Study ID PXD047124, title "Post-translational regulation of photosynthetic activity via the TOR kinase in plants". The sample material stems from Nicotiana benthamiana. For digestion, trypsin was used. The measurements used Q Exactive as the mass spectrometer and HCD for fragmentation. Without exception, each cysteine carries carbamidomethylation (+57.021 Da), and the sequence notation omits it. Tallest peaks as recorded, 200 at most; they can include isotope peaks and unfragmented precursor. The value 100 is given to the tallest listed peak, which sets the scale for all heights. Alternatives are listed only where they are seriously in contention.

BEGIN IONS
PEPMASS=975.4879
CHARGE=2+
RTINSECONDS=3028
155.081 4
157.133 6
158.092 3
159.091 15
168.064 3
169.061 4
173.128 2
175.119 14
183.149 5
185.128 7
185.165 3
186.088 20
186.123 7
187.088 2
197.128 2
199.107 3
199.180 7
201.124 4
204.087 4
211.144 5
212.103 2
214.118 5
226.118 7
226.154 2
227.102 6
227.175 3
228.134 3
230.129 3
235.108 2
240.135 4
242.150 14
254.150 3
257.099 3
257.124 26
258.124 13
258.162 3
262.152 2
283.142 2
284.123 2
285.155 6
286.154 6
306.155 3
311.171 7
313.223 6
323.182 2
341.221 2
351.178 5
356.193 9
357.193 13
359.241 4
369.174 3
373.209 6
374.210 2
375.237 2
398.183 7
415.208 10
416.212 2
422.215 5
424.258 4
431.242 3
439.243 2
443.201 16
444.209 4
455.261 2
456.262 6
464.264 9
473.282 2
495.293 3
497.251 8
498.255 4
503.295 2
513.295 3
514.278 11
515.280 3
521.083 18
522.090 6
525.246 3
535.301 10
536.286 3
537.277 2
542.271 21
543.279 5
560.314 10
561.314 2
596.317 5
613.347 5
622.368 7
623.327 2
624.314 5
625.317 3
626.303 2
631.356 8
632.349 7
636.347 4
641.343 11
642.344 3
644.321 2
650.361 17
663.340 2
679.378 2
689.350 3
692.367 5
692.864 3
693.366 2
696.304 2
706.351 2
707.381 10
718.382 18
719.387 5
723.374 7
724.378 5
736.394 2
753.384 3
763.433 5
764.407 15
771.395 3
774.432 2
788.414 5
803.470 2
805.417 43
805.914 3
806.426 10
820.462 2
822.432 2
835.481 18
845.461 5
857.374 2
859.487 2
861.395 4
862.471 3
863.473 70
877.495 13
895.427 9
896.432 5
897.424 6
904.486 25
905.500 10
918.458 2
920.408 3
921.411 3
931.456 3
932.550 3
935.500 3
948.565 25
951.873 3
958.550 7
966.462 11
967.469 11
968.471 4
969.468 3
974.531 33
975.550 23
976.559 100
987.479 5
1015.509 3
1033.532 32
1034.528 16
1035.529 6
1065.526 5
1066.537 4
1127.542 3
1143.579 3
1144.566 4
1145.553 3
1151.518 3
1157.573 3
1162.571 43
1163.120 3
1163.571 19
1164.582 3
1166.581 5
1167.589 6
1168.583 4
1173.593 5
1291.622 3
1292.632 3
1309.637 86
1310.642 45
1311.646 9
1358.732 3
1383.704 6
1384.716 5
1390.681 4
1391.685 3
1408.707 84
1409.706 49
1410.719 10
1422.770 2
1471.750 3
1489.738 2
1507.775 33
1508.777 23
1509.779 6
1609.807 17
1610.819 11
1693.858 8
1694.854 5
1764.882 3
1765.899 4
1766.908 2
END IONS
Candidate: GQAWVVFEEVSSASNALR, almost certain, 99%
PTMs: none
Molecular formula: C86H132N24O28
Monoisotopic mass: 1948.9643 Da
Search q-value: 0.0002
Measured neutral mass: 1948.961 Da
Marked peaks:
157.133 → int AL-CO
158.092 → a2
159.091 → imm(W)
169.061 → b2-NH3
175.119 → y1
185.128 → int AL
186.088 → b2
230.129 → int AW-CO
257.124 → b3
258.124 → int AW
258.162 → int WV-CO
286.154 → int WV
357.193 → int AWV
359.241 → y3
415.208 → a4
416.212 → a4 isotope
443.201 → b4
444.209 → b4 isotope
456.262 → y4-NH3
473.282 → y4
514.278 → a5
515.280 → a5 isotope
525.246 → b5-NH3
542.271 → b5
543.279 → b5 isotope
560.314 → y5
561.314 → y5 isotope
613.347 → y6-H2O
623.327 → b6-H2O
624.314 → b6-NH3
625.317 → b6-NH3 isotope
631.356 → y6
641.343 → b6
642.344 → b6 isotope
718.382 → y7
719.387 → y7 isotope
788.414 → b7
805.417 → y8
806.426 → y8 isotope
904.486 → y9
1015.509 → y10-H2O
1033.532 → y10
1034.528 → y10 isotope
1035.529 → y10 2nd isotope
1127.542 → b10-H2O
1144.566 → y11-H2O
1145.553 → b10
1162.571 → y11
1163.571 → y11 isotope
1164.582 → y11 2nd isotope
1291.622 → y12-H2O
1292.632 → y12-H2O isotope
1309.637 → y12
1310.642 → y12 isotope
1311.646 → y12 2nd isotope
1390.681 → b13
1391.685 → b13 isotope
1408.707 → y13
1409.706 → y13 isotope
1410.719 → y13 2nd isotope
1507.775 → y14
1508.777 → y14 isotope
1509.779 → y14 2nd isotope
1693.858 → y15
1694.854 → y15 isotope
1764.882 → y16
1765.899 → y16 isotope
1766.908 → y16 2nd isotope